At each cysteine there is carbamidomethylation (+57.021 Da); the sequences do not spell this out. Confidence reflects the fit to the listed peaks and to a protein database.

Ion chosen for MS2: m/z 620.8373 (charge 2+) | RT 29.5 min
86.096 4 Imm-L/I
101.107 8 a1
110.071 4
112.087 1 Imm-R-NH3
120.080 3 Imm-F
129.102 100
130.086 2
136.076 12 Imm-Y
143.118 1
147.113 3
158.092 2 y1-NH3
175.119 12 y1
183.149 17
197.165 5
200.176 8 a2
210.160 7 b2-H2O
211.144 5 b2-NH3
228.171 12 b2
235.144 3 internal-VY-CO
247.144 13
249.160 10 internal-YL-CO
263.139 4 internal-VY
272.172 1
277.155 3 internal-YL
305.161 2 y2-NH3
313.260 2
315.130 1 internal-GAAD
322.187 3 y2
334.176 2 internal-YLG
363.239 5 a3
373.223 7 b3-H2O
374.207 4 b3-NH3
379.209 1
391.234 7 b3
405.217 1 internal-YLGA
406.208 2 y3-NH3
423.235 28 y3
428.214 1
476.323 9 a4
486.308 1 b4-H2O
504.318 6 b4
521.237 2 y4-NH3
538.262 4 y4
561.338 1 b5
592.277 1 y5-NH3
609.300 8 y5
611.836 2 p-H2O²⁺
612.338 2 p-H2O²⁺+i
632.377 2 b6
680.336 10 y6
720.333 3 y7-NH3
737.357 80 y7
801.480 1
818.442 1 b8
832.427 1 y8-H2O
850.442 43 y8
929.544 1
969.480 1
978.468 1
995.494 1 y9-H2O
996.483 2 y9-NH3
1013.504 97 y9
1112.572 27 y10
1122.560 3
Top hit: KVYLGAADTFR
Confidence: firm, 99%
Error: -0.9 ppm
Explained intensity: 75%
Species: Prevotella intermedia
Observed mass: 1239.660 Da
Residues whose order the peaks leave open: none

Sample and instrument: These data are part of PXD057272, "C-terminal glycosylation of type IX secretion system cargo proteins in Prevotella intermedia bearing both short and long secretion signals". Species of origin: Prevotella intermedia ATCC 25611 = DSM 20706. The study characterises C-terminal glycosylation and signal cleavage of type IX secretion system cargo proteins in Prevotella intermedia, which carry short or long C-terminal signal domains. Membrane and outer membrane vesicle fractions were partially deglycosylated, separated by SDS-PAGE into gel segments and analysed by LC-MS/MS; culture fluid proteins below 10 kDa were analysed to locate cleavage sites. Sample details: strain: ATCC 25611; medium: brain-heart infusion and tryptic soy broth with hemin, vitamin K and cysteine; time: 24 h growth. enzyme=trypsin. Measurements were performed with Orbitrap Fusion Lumos as the instrument.